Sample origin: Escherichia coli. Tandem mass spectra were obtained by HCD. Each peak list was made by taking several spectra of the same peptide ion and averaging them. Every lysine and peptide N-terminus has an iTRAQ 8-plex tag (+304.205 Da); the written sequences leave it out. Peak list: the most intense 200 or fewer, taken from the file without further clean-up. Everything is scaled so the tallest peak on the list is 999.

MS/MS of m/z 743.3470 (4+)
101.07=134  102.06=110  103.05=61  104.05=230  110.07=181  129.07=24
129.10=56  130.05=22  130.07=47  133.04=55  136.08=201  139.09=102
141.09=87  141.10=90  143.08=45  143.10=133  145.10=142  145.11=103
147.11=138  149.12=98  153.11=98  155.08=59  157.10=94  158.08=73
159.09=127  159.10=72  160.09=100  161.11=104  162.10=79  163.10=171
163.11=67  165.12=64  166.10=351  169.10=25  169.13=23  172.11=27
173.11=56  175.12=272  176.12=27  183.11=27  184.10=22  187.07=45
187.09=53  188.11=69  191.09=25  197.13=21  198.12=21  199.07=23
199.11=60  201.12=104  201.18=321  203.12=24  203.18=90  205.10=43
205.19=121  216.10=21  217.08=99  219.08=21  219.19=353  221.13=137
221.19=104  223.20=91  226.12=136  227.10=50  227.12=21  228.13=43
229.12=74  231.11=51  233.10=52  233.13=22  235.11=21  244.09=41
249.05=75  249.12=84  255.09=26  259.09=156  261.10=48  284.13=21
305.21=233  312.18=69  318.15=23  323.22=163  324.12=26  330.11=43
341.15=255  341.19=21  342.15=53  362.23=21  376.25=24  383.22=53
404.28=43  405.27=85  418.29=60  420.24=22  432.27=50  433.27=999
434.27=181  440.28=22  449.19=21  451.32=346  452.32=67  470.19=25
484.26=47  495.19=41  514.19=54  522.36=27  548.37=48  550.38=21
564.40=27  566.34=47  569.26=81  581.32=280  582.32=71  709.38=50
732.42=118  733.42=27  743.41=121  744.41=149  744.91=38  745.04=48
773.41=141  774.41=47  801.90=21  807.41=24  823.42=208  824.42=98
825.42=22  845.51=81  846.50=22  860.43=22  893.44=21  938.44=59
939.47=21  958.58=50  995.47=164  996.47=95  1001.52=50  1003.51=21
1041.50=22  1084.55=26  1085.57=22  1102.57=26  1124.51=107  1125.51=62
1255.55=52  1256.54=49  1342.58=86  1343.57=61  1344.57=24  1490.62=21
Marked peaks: 175.12 is y1, 312.18 is y2, 383.22 is y3, 484.26 is y4, 162.10 is y4+++, 581.32 is y5, 709.38 is y6, 823.42 is y7, 938.44 is y8, 995.47 is y9, 1124.51 is y10, 1255.55 is y11, 1342.58 is y12, 433.27 is b1, 773.41 is b4, 1001.52 is b6, 1102.57 is b7, 1084.55 is b7-H2O, 405.27 is a1, 341.15 is int PQD, 495.19 is int DTMF, 569.26 is int PQDID, 101.07 is imm Q, 102.06 is imm E, 104.05 is imm M, 110.07 is imm H, 305.21 is whole tag, 342.15 is int PQD 13C, 434.27 is b1 13C, 582.32 is y5 13C, 774.41 is b4 13C, 824.42 is y7 13C, 825.42 is y7 13C2, 996.47 is y9 13C, 1085.57 is b7-H2O 13C, 1125.51 is y10 13C, 1256.54 is y11 13C, 1343.57 is y12 13C, 1344.57 is y12 13C2
Matches:
* QPQDIDTMFTFSMEGN(deam)NQPTAHR, probability 0.95
Modified residues: deamidation on N16; Chemical formula: C119[13C]7H192N35[15N]O43S2; Matched intensity: 39%; Backbone bonds with an ion: 16 of 22; Protein: NADH-quinone oxidoreductase subunit G (nuoG, P33602); Residues: 726-748; Organism: Escherichia coli; Order taken from the database: P2-D4, I5-D6, M8-F11